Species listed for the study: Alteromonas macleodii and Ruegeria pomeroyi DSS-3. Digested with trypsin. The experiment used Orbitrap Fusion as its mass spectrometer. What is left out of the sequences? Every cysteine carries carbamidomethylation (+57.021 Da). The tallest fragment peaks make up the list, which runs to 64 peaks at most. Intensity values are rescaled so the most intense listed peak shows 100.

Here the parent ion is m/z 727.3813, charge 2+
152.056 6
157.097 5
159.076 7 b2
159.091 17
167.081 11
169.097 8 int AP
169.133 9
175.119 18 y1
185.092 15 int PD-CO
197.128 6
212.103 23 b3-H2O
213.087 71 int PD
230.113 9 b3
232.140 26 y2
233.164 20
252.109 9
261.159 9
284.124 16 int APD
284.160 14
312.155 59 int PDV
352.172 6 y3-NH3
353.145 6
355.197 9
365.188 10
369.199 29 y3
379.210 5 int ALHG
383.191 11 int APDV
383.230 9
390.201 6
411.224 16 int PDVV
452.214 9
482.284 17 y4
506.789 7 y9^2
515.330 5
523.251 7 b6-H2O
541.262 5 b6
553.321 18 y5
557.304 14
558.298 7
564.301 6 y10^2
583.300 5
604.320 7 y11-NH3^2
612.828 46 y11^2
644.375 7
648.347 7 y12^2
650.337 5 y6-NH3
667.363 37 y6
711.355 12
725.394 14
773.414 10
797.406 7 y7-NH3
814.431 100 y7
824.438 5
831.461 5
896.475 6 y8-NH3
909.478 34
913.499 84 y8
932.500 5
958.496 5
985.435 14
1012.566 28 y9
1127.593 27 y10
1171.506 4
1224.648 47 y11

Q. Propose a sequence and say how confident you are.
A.
  ASAPDVVFNALHGR, very high, 99%
Likely co-fragmented peptide: NHLFAAGIPVENTKGEAEAGQEELNIR [z=4] - 252.109 = b2 | 515.330 = y4 | 583.300 = b5 | 644.375 = y5 | 711.355 = b7 | 773.414 = y6 | 824.438 = b8 | 958.496 = y8